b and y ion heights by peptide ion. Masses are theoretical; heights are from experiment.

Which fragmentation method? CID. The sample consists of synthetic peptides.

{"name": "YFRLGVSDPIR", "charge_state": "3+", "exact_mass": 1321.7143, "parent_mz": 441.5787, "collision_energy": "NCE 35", "ms2": [
  {"MZ": 175.119, "h": 6, "ann": "y1"},
  {"MZ": 193.132, "h": 23, "ann": "y3++"},
  {"MZ": 250.645, "h": 6, "ann": "y4++"},
  {"MZ": 288.203, "h": 7, "ann": "y2"},
  {"MZ": 290.666, "h": 2, "ann": "b4++"},
  {"MZ": 294.161, "h": 21, "ann": "y5++"},
  {"MZ": 311.139, "h": 8, "ann": "b2"},
  {"MZ": 319.176, "h": 4, "ann": "b5++"},
  {"MZ": 343.695, "h": 3, "ann": "y6++"},
  {"MZ": 368.711, "h": 25, "ann": "b6++"},
  {"MZ": 372.206, "h": 3, "ann": "y7++"},
  {"MZ": 385.256, "h": 100, "ann": "y3"},
  {"MZ": 412.227, "h": 16, "ann": "b7++"},
  {"MZ": 428.748, "h": 4, "ann": "y8++"},
  {"MZ": 467.240, "h": 6, "ann": "b3"},
  {"MZ": 469.740, "h": 57, "ann": "b8++"},
  {"MZ": 500.283, "h": 30, "ann": "y4"},
  {"MZ": 506.799, "h": 54, "ann": "y9++"},
  {"MZ": 518.267, "h": 1, "ann": "b9++"},
  {"MZ": 574.809, "h": 4, "ann": "b10++"},
  {"MZ": 580.324, "h": 37, "ann": "b4"},
  {"MZ": 587.315, "h": 55, "ann": "y5"},
  {"MZ": 637.346, "h": 8, "ann": "b5"},
  {"MZ": 686.383, "h": 1, "ann": "y6"},
  {"MZ": 736.414, "h": 28, "ann": "b6"},
  {"MZ": 823.446, "h": 3, "ann": "b7"},
  {"MZ": 938.473, "h": 4, "ann": "b8"}
]}

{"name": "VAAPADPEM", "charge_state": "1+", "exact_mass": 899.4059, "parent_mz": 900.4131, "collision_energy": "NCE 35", "ms2": [
  {"MZ": 376.154, "h": 18, "ann": "y3"},
  {"MZ": 491.181, "h": 7, "ann": "y4"},
  {"MZ": 525.267, "h": 33, "ann": "b6"},
  {"MZ": 659.271, "h": 100, "ann": "y6"},
  {"MZ": 730.308, "h": 42, "ann": "y7"},
  {"MZ": 751.362, "h": 11, "ann": "b8"}
]}

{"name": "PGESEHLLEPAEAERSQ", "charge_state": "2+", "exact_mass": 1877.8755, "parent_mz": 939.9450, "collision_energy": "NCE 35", "ms2": [
  {"MZ": 284.124, "h": 1, "ann": "b3"},
  {"MZ": 371.156, "h": 1, "ann": "b4"},
  {"MZ": 390.210, "h": 3, "ann": "y3"},
  {"MZ": 500.199, "h": 4, "ann": "b5"},
  {"MZ": 519.252, "h": 2, "ann": "y4"},
  {"MZ": 565.278, "h": 1, "ann": "y10++"},
  {"MZ": 580.783, "h": 3, "ann": "b11++"},
  {"MZ": 590.289, "h": 9, "ann": "y5"},
  {"MZ": 637.258, "h": 13, "ann": "b6"},
  {"MZ": 690.349, "h": 2, "ann": "y12++"},
  {"MZ": 719.332, "h": 4, "ann": "y6"},
  {"MZ": 745.344, "h": 1, "ann": "b14++"},
  {"MZ": 750.342, "h": 26, "ann": "b7"},
  {"MZ": 790.369, "h": 3, "ann": "y7"},
  {"MZ": 798.387, "h": 5, "ann": "y14++"},
  {"MZ": 823.394, "h": 9, "ann": "b15++"},
  {"MZ": 863.426, "h": 30, "ann": "b8"},
  {"MZ": 866.910, "h": 10, "ann": "b16++"},
  {"MZ": 887.422, "h": 100, "ann": "y8"},
  {"MZ": 891.419, "h": 7, "ann": "y16++"},
  {"MZ": 992.468, "h": 55, "ann": "b9"},
  {"MZ": 1016.464, "h": 41, "ann": "y9"},
  {"MZ": 1089.521, "h": 1, "ann": "b10"},
  {"MZ": 1129.548, "h": 40, "ann": "y10"},
  {"MZ": 1160.558, "h": 3, "ann": "b11"},
  {"MZ": 1242.632, "h": 21, "ann": "y11"},
  {"MZ": 1289.601, "h": 8, "ann": "b12"},
  {"MZ": 1360.638, "h": 2, "ann": "b13"},
  {"MZ": 1379.691, "h": 15, "ann": "y12"},
  {"MZ": 1489.681, "h": 3, "ann": "b14"}
]}

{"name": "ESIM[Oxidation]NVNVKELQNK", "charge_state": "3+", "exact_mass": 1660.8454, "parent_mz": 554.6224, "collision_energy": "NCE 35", "ms2": [
  {"MZ": 261.156, "h": 3, "ann": "y2"},
  {"MZ": 380.222, "h": 21, "ann": "y6++"},
  {"MZ": 389.214, "h": 3, "ann": "y3"},
  {"MZ": 429.756, "h": 17, "ann": "y7++"},
  {"MZ": 477.201, "h": 3, "ann": "b4"},
  {"MZ": 486.777, "h": 70, "ann": "y8++"},
  {"MZ": 502.298, "h": 5, "ann": "y4"},
  {"MZ": 536.311, "h": 59, "ann": "y9++"},
  {"MZ": 593.333, "h": 100, "ann": "y10++"},
  {"MZ": 631.341, "h": 8, "ann": "y5"},
  {"MZ": 666.851, "h": 86, "ann": "y11++"},
  {"MZ": 701.356, "h": 2, "ann": "b12++"},
  {"MZ": 723.393, "h": 11, "ann": "y12++"},
  {"MZ": 766.909, "h": 3, "ann": "y13++"}
]}

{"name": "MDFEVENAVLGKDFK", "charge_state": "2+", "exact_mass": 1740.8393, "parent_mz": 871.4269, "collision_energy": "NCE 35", "ms2": [
  {"MZ": 294.181, "h": 40, "ann": "y2"},
  {"MZ": 394.143, "h": 10, "ann": "b3"},
  {"MZ": 409.208, "h": 30, "ann": "y3"},
  {"MZ": 523.186, "h": 30, "ann": "b4"},
  {"MZ": 537.303, "h": 10, "ann": "y4"},
  {"MZ": 560.803, "h": 10, "ann": "y10++"},
  {"MZ": 594.325, "h": 80, "ann": "y5"},
  {"MZ": 610.338, "h": 20, "ann": "y11++"},
  {"MZ": 622.254, "h": 10, "ann": "b5"},
  {"MZ": 674.859, "h": 10, "ann": "y12++"},
  {"MZ": 707.409, "h": 90, "ann": "y6"},
  {"MZ": 748.393, "h": 80, "ann": "y13++"},
  {"MZ": 751.297, "h": 10, "ann": "b6"},
  {"MZ": 798.374, "h": 10, "ann": "b14++"},
  {"MZ": 806.477, "h": 50, "ann": "y7"},
  {"MZ": 877.514, "h": 20, "ann": "y8"},
  {"MZ": 936.377, "h": 30, "ann": "b8"},
  {"MZ": 991.557, "h": 70, "ann": "y9"},
  {"MZ": 1035.445, "h": 30, "ann": "b9"},
  {"MZ": 1120.600, "h": 100, "ann": "y10"},
  {"MZ": 1148.529, "h": 20, "ann": "b10"},
  {"MZ": 1219.668, "h": 50, "ann": "y11"},
  {"MZ": 1348.711, "h": 20, "ann": "y12"},
  {"MZ": 1448.673, "h": 100, "ann": "b13"},
  {"MZ": 1595.741, "h": 20, "ann": "b14"}
]}

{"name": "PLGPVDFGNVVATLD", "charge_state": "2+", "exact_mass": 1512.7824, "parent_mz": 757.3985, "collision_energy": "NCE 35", "ms2": [
  {"MZ": 247.129, "h": 22, "ann": "y2"},
  {"MZ": 268.166, "h": 11, "ann": "b3"},
  {"MZ": 348.177, "h": 22, "ann": "y3"},
  {"MZ": 419.214, "h": 33, "ann": "y4"},
  {"MZ": 464.287, "h": 33, "ann": "b5"},
  {"MZ": 518.282, "h": 56, "ann": "y5"},
  {"MZ": 579.314, "h": 33, "ann": "b6"},
  {"MZ": 617.350, "h": 11, "ann": "y6"},
  {"MZ": 726.382, "h": 44, "ann": "b7"},
  {"MZ": 731.393, "h": 22, "ann": "y7"},
  {"MZ": 783.404, "h": 22, "ann": "b8"},
  {"MZ": 788.415, "h": 22, "ann": "y8"},
  {"MZ": 897.446, "h": 22, "ann": "b9"},
  {"MZ": 935.483, "h": 22, "ann": "y9"},
  {"MZ": 996.515, "h": 100, "ann": "b10"},
  {"MZ": 1050.510, "h": 22, "ann": "y10"},
  {"MZ": 1095.583, "h": 100, "ann": "b11"},
  {"MZ": 1166.620, "h": 67, "ann": "b12"},
  {"MZ": 1267.668, "h": 67, "ann": "b13"}
]}